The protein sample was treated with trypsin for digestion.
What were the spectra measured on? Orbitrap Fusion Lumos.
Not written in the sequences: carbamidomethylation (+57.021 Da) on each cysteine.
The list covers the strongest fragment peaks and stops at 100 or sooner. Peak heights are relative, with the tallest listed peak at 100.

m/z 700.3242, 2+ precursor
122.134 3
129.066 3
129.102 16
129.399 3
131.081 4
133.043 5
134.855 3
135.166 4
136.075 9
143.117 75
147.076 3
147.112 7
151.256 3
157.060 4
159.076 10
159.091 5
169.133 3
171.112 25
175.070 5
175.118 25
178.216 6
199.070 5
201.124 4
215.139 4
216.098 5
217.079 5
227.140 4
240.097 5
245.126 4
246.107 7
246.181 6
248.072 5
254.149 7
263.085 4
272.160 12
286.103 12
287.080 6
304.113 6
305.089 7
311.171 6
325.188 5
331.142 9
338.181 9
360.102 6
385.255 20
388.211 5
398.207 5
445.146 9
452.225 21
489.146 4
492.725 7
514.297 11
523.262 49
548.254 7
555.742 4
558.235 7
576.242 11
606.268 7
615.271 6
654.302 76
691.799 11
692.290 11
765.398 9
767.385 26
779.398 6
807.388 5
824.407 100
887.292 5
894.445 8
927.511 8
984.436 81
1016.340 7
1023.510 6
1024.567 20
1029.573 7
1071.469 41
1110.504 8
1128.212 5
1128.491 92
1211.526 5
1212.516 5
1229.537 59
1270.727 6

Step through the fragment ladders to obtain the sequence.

Neutral precursor mass: 1398.634 Da, from m/z 700.3242 at charge 2+.

Starting from water plus a proton (19.018), the y series reads from the C-terminus:
y1 175.118: +156.100 = R
y2 338.181: +163.063 = Y
y3 452.225: +114.044 = N
y4 523.262: +71.037 = A
y5 654.302: +131.040 = M
y6 767.385: +113.083 = L/I
y7 824.407: +57.022 = G
y8 984.436: +160.029 = C(+57.02)
y9 1071.469: +87.033 = S
y10 1128.491: +57.022 = G
y11 1229.537: +101.046 = T
Whole peptide (MH+) minus the last y ion: 170.10 = a gap consistent with A + V, or G + L/I

The b ions, taken from the N-terminus, build up from a proton (1.007):
b2 171.112: +170.105 = a gap consistent with A + V, or G + L/I
b3 272.160: +101.048 = T
b 576.242: +304.082 = an unread stretch

Result: <gap 170.105>TGSCGLMANYR, incomplete where a mass is shown. Any L could be I.

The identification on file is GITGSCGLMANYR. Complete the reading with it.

170.105: GI, 170.106 by calculation
Total: 1398.638 Da calculated, 1398.634 Da from the precursor.

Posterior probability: 99%
What each peak is: internal TG-28 = 131.081; Imm-C(cam) = 133.043; Imm-Y = 136.075; a2 = 143.117; internal TG = 159.076; b2 = 171.112; y1 = 175.118; internal IT = 215.139; internal TGS = 246.107; internal SC = 248.072; b3-18 = 254.149; b3 = 272.160; internal GSC-18 = 287.080; internal GSC = 305.089; b4-18 = 311.171; internal CGL = 331.142; y2 = 338.181; b5-18 = 398.207; y3 = 452.225; y8(2+) = 492.725; y4 = 523.262; y10-18(2+) = 555.742; b6-18 = 558.235; b6 = 576.242; y11-18(2+) = 606.268; y11(2+) = 615.271; y5 = 654.302; y6 = 767.385; y7-17 = 807.388; y7 = 824.407; y8 = 984.436; y9 = 1071.469; y10 = 1128.491; y11-18 = 1211.526; y11-17 = 1212.516; y11 = 1229.537